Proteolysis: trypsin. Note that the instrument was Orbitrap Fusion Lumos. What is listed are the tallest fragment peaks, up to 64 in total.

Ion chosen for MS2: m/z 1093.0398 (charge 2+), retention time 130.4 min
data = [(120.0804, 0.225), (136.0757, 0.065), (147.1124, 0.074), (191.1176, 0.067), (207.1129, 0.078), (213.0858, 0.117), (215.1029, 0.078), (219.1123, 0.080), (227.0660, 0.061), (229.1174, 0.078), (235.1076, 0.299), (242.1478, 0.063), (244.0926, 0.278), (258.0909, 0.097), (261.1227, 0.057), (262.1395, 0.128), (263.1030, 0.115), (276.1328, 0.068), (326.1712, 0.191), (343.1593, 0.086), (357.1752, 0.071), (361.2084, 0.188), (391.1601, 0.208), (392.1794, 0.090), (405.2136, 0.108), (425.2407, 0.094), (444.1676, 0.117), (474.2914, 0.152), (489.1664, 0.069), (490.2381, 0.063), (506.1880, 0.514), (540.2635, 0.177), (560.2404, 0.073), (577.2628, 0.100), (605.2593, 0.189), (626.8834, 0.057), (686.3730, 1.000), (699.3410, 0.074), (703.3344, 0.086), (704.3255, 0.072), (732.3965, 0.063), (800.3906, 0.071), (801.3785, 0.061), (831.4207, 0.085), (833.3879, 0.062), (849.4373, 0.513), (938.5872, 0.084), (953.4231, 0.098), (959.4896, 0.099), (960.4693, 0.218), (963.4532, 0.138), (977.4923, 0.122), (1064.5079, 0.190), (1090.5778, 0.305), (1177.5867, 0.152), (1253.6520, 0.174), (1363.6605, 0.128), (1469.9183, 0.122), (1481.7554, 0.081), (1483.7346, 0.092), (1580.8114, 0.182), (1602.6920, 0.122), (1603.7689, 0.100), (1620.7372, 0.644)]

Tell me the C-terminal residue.
K, that is, lysine.

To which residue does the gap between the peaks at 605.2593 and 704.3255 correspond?
Here the gap is 99.0662, a match for valine (V) with its residue mass of 99.0684.

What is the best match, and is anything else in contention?
DFQDVVDLYIQYPDIVDK
Chance of being right: 0.99

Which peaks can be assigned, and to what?
| m/z | ion |
|---|---|
| 147.11 | y1 |
| 262.14 | y2 |
| 361.21 | y3 |
| 474.29 | y4 |
| 686.37 | y6 |
| 849.44 | y7 |
| 977.49 | y8 |
| 1090.58 | y9 |
| 1253.65 | y10 |
| 1481.76 | y12 |
| 1580.81 | y13 |
| 263.10 | b2 |
| 391.16 | b3 |
| 506.19 | b4 |
| 605.26 | b5 |
| 704.33 | b6 |
| 831.42 | y7-H2O |
| 959.49 | y8-H2O |
| 960.47 | y8-NH3 |
| 489.17 | b4-NH3 |
| 235.11 | a2 |
| 577.26 | a5 |
| 213.09 | internal PD |
| 215.10 | internal DV |
| 229.12 | internal DL |
| 242.15 | internal IQ |
| 244.09 | internal QD |
| 261.12 | internal YP |
| 276.13 | internal FQ |
| 326.17 | internal PDI |
| 343.16 | internal QDV |
| 392.18 | internal DLY |
| 405.21 | internal YIQ |
| 425.24 | internal PDIV |
| 540.26 | internal PDIVD |
| 120.08 | Imm-F |
| 136.08 | Imm-Y |

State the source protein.
Ribulose-5-phosphate reductase (gutB_5, A0A0D1EYX3), residues 286 to 303 (not unique: other genes encoding it, 4).

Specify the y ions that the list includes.
y1, y2, y3, y4, y6, y7, y8, y9, y10, y12 and y13.